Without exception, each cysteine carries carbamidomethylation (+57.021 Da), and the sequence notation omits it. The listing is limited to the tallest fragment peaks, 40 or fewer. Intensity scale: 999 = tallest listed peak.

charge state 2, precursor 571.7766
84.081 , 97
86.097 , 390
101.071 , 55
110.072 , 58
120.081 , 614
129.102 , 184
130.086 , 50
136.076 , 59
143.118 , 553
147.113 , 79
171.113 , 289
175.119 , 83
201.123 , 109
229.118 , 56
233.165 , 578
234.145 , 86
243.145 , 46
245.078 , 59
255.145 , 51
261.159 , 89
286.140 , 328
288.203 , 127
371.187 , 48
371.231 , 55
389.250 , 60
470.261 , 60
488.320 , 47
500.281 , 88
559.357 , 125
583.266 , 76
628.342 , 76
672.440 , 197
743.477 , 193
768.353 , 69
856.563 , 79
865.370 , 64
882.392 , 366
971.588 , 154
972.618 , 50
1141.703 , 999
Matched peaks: 147.113 y1 | 234.145 y2 | 583.266 y5 | 768.353 y7 | 882.392 y8 | 261.159 b2 | 129.102 y1-H2O | 130.086 y1-NH3 | 865.370 y8-NH3 | 243.145 b2-H2O | 233.165 a2 | 84.081 K-NH3 immonium | 86.097 L/I immonium | 101.071 Q immonium | 120.081 F immonium
Assignment: FINGQFSDSK (0.99)
Calculated monoisotopic mass: 1141.5404 Da
Error: -1.5 ppm
Matched intensity: 42%
Cleavages seen: 5 of 9
Protein: methylmalonate-semialdehyde dehydrogenase (CoA acylating) (NEMVEDRAFT_v1g177644, A7RGP1)
Residues: 39-48
Taxon: Nematostella vectensis

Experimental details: The material is from Nematostella vectensis. Digest: trypsin. The instrument in this experiment was Q Exactive. Charge deconvolution was applied to those fragments whose charge was readable.